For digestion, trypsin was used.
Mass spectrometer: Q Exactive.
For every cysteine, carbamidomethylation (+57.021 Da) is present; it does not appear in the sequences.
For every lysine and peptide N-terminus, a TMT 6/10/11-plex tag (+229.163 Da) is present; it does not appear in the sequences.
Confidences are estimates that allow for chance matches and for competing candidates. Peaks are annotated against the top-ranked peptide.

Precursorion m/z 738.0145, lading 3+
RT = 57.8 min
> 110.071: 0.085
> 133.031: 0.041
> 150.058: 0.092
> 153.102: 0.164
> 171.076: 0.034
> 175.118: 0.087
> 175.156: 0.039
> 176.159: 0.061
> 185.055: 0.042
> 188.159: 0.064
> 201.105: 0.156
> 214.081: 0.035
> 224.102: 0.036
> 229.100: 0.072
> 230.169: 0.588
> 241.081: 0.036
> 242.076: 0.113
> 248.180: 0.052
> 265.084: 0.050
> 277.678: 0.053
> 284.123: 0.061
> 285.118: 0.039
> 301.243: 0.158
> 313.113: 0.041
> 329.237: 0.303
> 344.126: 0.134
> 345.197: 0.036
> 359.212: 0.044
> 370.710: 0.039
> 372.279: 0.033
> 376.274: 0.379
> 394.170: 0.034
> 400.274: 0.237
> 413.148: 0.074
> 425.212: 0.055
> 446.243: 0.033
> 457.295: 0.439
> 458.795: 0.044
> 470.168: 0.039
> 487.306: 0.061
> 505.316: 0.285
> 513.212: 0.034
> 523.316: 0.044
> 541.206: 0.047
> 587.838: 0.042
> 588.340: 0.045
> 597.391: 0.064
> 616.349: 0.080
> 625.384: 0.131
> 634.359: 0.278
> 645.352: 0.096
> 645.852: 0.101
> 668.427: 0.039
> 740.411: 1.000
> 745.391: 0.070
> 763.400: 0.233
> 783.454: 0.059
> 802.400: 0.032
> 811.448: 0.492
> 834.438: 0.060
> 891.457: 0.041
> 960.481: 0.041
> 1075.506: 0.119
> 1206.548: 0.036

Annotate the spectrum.
376.274 is y1, 505.316 is y2, 634.359 is y3, 763.400 is y4, 834.438 is y5, 891.457 is y6, 329.237 is b1, 400.274 is b2, 457.295 is b3, 625.384 is b5, 740.411 is b6, 811.448 is b7, 487.306 is y2-H2O, 616.349 is y3-H2O, 745.391 is y4-H2O, 960.481 is y7-H3PO4, 1075.506 is y8-H3PO4, 1206.548 is y9-H3PO4, 301.243 is a1, 372.279 is a2, 597.391 is a5, 783.454 is a7, 201.105 is int. PM-CO, 229.100 is int. PM, 284.123 is int. PAD, 344.126 is int. PMD, 230.169 is cleaved tag

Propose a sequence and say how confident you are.
#1 VAGPADAPMDS(+79.97)GAEEEK [99%]